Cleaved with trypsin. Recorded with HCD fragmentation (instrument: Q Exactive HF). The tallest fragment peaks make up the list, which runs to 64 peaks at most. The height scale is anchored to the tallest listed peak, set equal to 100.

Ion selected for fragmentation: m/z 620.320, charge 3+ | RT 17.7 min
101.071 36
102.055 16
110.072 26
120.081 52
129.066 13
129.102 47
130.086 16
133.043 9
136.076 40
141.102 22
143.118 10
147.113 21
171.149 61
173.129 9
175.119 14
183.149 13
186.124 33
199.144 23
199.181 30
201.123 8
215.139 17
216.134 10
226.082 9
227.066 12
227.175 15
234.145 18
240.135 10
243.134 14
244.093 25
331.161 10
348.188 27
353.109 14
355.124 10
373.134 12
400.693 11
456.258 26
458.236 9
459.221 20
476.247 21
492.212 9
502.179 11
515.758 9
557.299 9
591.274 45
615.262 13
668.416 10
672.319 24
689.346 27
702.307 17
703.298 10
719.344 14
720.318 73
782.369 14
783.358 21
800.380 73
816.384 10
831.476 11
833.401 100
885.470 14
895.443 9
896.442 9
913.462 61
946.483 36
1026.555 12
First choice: [Carbamidomethyl]-KLEEDQIILEDQNSK, probability 75%; K[Carbamidomethyl]LEEDQIILEDQNSK, probability 5%
Observed mass: 1857.938 Da
Peak assignments under the best match:
m/z 101.071: imm Q
m/z 102.055: imm E
m/z 129.102: y1-18
m/z 130.086: y1-17
m/z 141.102: b2-18^2
m/z 147.113: y1
m/z 186.124: b1
m/z 199.181: int II-28
m/z 215.139: int LE-28
m/z 216.134: y2-18
m/z 227.175: int II
m/z 234.145: y2
m/z 243.134: int LE
m/z 244.093: int DQ
m/z 331.161: y3-17
m/z 348.188: y3
m/z 355.124: int EDQ-18
m/z 373.134: int EDQ
m/z 400.693: b6^2
m/z 458.236: y4-18
m/z 459.221: y4-17
m/z 476.247: y4
m/z 502.179: int EEDQ
m/z 557.299: b4
m/z 591.274: y5
m/z 672.319: b5
m/z 702.307: y6-18
m/z 720.318: y6
m/z 782.369: b6-18
m/z 783.358: b6-17
m/z 800.380: b6
m/z 833.401: y7
m/z 885.470: a7
m/z 896.442: b7-17
m/z 913.462: b7
m/z 946.483: y8
m/z 1026.555: b8